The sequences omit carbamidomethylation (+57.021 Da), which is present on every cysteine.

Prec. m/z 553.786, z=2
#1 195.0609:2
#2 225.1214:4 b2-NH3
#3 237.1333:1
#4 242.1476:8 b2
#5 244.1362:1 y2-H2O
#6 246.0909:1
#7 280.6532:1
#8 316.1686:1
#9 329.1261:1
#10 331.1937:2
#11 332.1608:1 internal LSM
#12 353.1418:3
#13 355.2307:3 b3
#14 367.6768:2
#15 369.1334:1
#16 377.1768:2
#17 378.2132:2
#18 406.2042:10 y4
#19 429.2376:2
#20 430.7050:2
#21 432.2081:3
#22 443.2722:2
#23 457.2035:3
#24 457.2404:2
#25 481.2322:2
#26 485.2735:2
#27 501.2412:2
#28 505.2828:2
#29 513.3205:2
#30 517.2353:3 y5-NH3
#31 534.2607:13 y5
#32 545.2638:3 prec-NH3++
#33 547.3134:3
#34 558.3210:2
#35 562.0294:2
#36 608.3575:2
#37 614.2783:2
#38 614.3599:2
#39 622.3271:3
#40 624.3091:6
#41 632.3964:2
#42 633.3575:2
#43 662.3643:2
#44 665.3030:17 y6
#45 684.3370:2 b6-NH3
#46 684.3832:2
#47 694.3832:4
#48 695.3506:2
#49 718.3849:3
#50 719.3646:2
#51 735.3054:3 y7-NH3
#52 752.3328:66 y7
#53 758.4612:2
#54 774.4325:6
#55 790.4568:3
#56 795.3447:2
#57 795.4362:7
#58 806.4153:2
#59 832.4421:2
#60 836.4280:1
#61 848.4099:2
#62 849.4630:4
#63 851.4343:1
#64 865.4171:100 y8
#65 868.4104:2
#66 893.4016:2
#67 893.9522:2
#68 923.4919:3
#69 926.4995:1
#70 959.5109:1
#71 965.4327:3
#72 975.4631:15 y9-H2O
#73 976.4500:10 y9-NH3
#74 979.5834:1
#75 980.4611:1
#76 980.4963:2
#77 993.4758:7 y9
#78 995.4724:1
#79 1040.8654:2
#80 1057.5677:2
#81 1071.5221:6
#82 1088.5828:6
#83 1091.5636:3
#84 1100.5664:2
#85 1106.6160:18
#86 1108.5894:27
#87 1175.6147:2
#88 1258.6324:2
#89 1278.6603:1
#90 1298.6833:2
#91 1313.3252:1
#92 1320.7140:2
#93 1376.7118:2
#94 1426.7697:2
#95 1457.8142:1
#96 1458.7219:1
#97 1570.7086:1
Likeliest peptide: IQLSMQGSSR
Posterior probability: 99%
Mods: none
Elemental formula: C44H79N15O16S
Theoretical neutral mass: 1105.5550 Da
Matched intensity: 55%
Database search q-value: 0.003
Protein's organism: Mus musculus
Termini: one end was not made by the enzyme

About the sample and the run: Taxon: Mus musculus. Sample details: treatment: proximity-dependent biotinylation of Lima1 interactors; extract: anti-biotin antibody enrichment of biotinylated peptides. The peptides result from digestion with trypsin. Instrument = timsTOF Pro. Fragments with a clear isotope pattern were recalculated as singly charged ions.